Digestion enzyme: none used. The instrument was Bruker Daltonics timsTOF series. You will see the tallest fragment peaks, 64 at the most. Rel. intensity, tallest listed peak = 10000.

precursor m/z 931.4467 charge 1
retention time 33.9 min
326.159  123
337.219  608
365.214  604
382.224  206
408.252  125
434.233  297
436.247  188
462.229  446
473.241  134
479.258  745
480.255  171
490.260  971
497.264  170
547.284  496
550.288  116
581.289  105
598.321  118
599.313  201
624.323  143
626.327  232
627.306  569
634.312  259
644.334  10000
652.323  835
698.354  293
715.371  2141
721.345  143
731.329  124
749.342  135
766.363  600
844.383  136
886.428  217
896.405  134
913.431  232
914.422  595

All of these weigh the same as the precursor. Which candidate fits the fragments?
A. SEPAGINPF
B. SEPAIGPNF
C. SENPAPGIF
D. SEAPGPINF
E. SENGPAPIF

Select D (SEAPGPINF). For the b and y ions, the match counts are 4 for A, 4 for B, 2 for C, 6 for D and 2 for E.

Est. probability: 99%
Interpreted peaks:
365.21	internal-PGPI
479.26	internal-PGPIN
480.26	internal-PGPIN 13C
490.26	y4+
547.28	y5+
624.32	a7+
627.31	y6-NH3+
634.31	b7-H2O+
644.33	y6+
652.32	b7+
715.37	y7+
749.34	b8-NH3+
766.36	b8+
913.43	parent-H2O+
914.42	parent-NH3+